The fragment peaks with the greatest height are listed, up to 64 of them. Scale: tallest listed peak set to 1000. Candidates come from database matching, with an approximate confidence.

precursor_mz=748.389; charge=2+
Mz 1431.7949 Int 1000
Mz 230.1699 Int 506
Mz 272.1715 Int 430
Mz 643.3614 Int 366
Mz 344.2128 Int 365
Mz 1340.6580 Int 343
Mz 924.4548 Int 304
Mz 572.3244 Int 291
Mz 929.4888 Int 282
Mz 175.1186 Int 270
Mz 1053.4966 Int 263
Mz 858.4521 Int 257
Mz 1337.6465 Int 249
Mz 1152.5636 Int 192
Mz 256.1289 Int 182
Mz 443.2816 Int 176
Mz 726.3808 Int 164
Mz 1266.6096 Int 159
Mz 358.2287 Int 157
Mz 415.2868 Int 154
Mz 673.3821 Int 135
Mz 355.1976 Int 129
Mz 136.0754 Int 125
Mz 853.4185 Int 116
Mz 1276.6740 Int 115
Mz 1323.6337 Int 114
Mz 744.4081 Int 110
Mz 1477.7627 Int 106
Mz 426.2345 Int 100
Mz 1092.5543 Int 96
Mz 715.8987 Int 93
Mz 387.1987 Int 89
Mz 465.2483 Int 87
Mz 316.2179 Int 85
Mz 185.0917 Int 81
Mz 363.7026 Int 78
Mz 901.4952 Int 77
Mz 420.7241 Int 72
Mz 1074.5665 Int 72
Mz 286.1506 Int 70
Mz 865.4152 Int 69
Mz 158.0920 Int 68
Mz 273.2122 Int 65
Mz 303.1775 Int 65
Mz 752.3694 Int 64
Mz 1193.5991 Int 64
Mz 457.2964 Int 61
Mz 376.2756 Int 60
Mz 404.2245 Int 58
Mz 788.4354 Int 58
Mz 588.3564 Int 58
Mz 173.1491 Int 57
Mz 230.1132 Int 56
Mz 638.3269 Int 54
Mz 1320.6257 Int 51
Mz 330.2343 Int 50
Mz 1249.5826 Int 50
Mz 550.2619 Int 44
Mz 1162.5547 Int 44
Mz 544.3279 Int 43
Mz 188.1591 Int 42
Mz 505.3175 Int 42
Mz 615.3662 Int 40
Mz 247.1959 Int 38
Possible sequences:
1. [TMT6plex]-NVEATNAYTQR | 99%
Formula: C60[13C]4H103N18[15N]O22
Monoisotopic mass: 1494.7630 Da
Intensity explained: 51%
Backbone bonds with an ion: 10 of 10
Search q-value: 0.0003
Ions assigned:
y1+	175.1186
y2+	303.1775
y3+	404.2245
y5+	638.3269
y6+	752.3694
y7+	853.4185
y8+	924.4548
y9+	1053.4966
y10+	1152.5636
b1+	344.2128
b2+	443.2816
b3+	572.3244
b4+	643.3614
b5+	744.4081
b6+	858.4521
b7+	929.4888
b8+	1092.5543
b9+	1193.5991
y1-NH3+	158.0920
y2-NH3+	286.1506
y3-NH3+	387.1987
y4-NH3+	550.2619
a1+	316.2179
a2+	415.2868
a3+	544.3279
a4+	615.3662
a7+	901.4952
int. TQ	230.1132
imm(Y)	136.0754
tag ion	230.1699

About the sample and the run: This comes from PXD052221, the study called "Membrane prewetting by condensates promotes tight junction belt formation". Taxon: Canis lupus familiaris. Protease for the digest: trypsin. The experiment used Orbitrap Fusion Lumos as its mass spectrometer.